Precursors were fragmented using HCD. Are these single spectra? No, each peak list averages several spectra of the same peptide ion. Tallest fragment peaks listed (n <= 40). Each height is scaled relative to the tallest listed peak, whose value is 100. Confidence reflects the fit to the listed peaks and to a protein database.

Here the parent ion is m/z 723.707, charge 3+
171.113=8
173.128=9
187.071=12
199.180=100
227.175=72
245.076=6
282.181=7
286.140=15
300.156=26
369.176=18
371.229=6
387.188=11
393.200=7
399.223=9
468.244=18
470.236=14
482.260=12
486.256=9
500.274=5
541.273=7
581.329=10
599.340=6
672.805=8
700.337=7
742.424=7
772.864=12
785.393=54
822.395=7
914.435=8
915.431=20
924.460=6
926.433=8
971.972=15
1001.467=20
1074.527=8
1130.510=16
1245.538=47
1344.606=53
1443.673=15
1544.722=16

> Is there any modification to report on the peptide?
Yes, the peptide carries carbamidomethylation on H17.

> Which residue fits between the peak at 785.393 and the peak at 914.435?
Gap: 129.042 | Match: glutamate (E) | Residue mass: 129.043

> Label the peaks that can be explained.
470.236 is y3 +H[+57.0215]EK | 541.273 is y4 +A | 785.393 is y6 +PF | 393.200 is y6^2 | 914.435 is y7 +E | 1001.467 is y8 +S | 1130.510 is y9 +E | 1245.538 is y10 +D | 1344.606 is y11 +V | 672.805 is y11^2 | 1443.673 is y12 +V | 1544.722 is y13 +T | 772.864 is y13^2 | 822.395 is y14^2 +V | 915.431 is y16^2 +GE | 971.972 is y17^2 +I | 227.175 is b2 +IL | 199.180 is a2 | 171.113 is internal-IG | 187.071 is internal-GE | 245.076 is internal-DE | 286.140 is internal-GEV | 300.156 is internal-IGE | 387.188 is internal-GEVT | 399.223 is internal-IGEV

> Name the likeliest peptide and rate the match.
- ILIGEVTVVDESEPFAH[+57.0215]EK 0.85
- ILIGEVTVVDESEPFAHE[+57.0215]K 0.15

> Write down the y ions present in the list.
y3, y4, y6, y7, y8, y9, y10, y11, y12, y13, y14, y16 and y17.

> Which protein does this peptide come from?
Bifunctional aldehyde-alcohol dehydrogenase AdhE (adhE, P0A9Q7), residues 318 to 336.

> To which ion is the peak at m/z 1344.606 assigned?
m/z: 1344.606 | Ion: y11 | Description: the last 11 residues (VDESEPFAHEK), charge 1+